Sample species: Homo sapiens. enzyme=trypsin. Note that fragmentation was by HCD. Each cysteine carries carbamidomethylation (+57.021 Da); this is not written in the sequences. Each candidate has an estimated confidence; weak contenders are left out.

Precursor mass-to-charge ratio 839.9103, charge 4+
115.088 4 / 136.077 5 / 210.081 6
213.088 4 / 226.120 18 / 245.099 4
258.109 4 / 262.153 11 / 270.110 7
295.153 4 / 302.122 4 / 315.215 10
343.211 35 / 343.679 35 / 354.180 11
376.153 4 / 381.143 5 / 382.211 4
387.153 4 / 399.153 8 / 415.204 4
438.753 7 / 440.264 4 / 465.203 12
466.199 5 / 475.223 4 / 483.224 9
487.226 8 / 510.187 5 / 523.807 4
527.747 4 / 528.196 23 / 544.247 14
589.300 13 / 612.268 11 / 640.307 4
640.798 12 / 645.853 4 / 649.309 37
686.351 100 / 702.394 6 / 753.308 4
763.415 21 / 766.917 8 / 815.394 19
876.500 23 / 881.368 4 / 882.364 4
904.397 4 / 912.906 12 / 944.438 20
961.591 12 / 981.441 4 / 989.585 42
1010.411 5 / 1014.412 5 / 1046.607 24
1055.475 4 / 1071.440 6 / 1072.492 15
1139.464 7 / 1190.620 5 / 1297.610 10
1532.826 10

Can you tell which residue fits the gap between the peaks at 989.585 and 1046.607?
The spacing comes out at 57.022. That corresponds to glycine (G), residue mass 57.021.

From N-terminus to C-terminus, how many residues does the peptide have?
The peptide is 30 residues long.

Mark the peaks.
y_2 262.153, y_5 589.300, y_5^2 295.153, y_6 686.351, y_6^2 343.679, y_7 815.394, y_8 944.438, y_9 1072.492, y_11 1297.610, y_11^2 649.309, y_16^2 912.906, b_3 343.211, b_4 440.264, b_7 763.415, b_7^2 382.211, b_8 876.500, b_8^2 438.753, b_9 989.585, b_10 1046.607, b_10^2 523.807, b_12^2 645.853, b_13^2 702.394, b_14 1532.826, b_14^2 766.917, y_4-NH3 475.223, y_9-NH3 1055.475, y_9-H2O^2 527.747, y_11-H2O^2 640.307, y_11-NH3^2 640.798, y_16-NH3^2 904.397, a_3 315.215, a_9 961.591, int. PQ 226.120, int. PM[Oxidation] 245.099, int. QE 258.109, int. PGD 270.110, int. GPM[Oxidation] 302.122, int. PQQ 354.180, int. QEE 387.153, int. EPGD 399.153, int. IGPM[Oxidation] 415.204, int. EPQQ 483.224, int. PM[Oxidation]LE 487.226, int. PGDEE 528.196, int. PQQEE 612.268

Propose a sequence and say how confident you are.
RSVPPPELIGPM[Oxidation]LEPGDEEPQQEEPPTESR
Reliability: almost certain, 99%
Runners-up: nothing close

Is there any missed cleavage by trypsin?
1, located after R1.